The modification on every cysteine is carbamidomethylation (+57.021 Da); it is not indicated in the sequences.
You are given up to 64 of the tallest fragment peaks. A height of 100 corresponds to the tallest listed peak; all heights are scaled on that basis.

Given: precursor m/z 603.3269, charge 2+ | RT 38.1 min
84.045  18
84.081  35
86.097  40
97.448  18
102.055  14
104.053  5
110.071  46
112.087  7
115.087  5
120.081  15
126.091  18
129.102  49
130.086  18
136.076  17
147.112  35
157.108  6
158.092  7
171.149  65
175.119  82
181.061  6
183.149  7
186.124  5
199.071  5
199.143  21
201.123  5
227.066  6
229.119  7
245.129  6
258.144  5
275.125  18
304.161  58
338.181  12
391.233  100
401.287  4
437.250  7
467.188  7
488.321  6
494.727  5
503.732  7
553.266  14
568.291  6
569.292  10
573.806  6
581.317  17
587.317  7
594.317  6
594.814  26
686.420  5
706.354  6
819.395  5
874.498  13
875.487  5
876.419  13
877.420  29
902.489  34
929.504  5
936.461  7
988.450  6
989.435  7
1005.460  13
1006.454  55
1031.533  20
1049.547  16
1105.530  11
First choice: RITTLTSEER
Match confidence: 99%
Modified residues: none; Chemical formula: C49H88N16O19; Theoretical neutral mass: 1204.6412 Da; Matched intensity: 32%; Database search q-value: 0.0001; Protein: Actin-associated protein FAM107A (Fam107a, Q78TU8); Residues: 133-142; Protein's organism: Mus musculus; Residues the ladder does not order: T3-T6, S7-E8
Assigned peaks:
84.045,imm. E-H2O
86.097,imm. L/I
102.055,imm. E
112.087,imm. R-NH3
157.108,y1-H2O
158.092,y1-NH3
175.119,y1
304.161,y2
594.317,parent-H2O²⁺
594.814,parent-NH3²⁺
686.420,b6
874.498,a8
902.489,b8
936.461,y8
1031.533,b9
1049.547,y9

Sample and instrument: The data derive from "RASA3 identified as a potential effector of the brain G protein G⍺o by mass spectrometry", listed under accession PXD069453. The sample is from Mus musculus. Whole brain lysate pretreated with GDP or GTPγS; anti-Gαo or control IgG crosslinked-bead IP; short SDS-PAGE gel plug, in-gel trypsin digestion; nanoACQUITY UPLC C18, Q Exactive Plus DDA HCD. The sample: material: whole brain lysate immunoprecipitate; treatment: control IgG IP; extract: gel plug in-gel tryptic digest. Proteolysis was carried out with trypsin. The spectra come from Q Exactive Plus, and fragmentation was by HCD.